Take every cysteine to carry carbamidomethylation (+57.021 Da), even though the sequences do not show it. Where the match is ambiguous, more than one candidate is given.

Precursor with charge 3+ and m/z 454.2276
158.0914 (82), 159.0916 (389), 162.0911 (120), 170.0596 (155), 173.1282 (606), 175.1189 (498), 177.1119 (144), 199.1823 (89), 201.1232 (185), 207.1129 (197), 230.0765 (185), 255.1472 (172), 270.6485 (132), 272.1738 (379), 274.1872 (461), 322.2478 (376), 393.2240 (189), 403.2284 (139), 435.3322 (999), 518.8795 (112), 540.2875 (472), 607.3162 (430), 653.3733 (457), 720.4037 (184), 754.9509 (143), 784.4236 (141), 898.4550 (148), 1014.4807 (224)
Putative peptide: FSIDNMLHEVR (99%)
Chemical formula: C59H93N17O18S | Theoretical neutral mass: 1359.6605 Da | Matched intensity: 33% | Measured neutral mass: 1359.661 Da
Peak assignments: 175.1189 -> y1; 274.1872 -> y2; 403.2284 -> y3; 540.2875 -> y4; 270.6485 -> y4++; 653.3733 -> y5; 898.4550 -> y7; 158.0914 -> y1-NH3; 207.1129 -> a2

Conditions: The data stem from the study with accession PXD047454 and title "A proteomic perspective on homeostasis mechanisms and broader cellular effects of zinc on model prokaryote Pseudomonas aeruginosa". Derived from Pseudomonas aeruginosa PAO1. Proteomic study of how zinc availability affects Pseudomonas aeruginosa, comparing cultures grown in M9 minimal medium with or without 14.2 µM added Zn2+. Strain MPAO1 and a cntM knockout unable to make the zinc-complexing metabolite pseudopaline were used, with biological triplicates analysed by both DDA and DIA. Recorded for this sample: material: cells; medium: M9 minimal medium; time: 16 h (mid-log phase). Digested with trypsin. Measured on Q Exactive.